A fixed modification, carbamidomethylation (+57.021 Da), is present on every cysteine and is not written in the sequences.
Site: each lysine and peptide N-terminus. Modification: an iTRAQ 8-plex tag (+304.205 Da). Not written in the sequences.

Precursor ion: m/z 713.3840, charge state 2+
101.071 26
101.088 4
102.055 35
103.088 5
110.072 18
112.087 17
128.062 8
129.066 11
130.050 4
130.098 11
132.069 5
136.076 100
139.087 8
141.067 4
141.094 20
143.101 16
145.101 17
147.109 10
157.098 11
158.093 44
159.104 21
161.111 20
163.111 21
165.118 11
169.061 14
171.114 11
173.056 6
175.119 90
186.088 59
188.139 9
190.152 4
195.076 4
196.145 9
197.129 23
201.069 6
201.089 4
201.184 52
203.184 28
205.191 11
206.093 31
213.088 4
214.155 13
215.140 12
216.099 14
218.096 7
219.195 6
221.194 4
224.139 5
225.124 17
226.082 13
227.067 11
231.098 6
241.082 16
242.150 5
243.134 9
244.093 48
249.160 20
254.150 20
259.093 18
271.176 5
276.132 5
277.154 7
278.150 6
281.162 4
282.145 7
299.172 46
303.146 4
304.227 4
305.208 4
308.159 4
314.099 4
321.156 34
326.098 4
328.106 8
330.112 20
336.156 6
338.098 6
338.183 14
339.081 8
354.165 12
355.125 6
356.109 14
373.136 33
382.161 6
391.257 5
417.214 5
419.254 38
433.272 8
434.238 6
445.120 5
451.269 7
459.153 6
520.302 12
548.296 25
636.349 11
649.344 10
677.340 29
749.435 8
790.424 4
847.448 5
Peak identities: y1 175.119; y2 338.183; y3 451.269; y5 636.349; y6 749.435; b1 419.254; b2 548.296; b3 677.340; b4 790.424; b5 847.448; y1-NH3 158.093; y2-NH3 321.156; y3-NH3 434.238; a1 391.257; a2 520.302; a3 649.344; internal LGQ 299.172; Q immonium 101.071; E immonium 102.055; R-NH3 immonium 112.087; Y immonium 136.076; cleaved tag 305.208
Shortlist:
1. NEELGQLYR: secure, 99%
Modifications: only the fixed ones
Elemental formula: C55[13C]7H100N17[15N]O20
Cleavages seen: 8 of 8
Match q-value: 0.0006
From protein: Pyridoxine-5'-phosphate oxidase (Pnpo, O88794)
Position in protein: 188-196
Observed mass: 1424.753 Da
Order taken from the database: none

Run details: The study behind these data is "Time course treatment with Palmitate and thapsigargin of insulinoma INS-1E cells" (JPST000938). Taxonomy: Rattus rattus. Experimental condition: material: INS-1E insulinoma cells; strain: INS-1E. The peptides result from digestion with trypsin. Spectra were recorded on LTQ Orbitrap Velos using HCD fragmentation.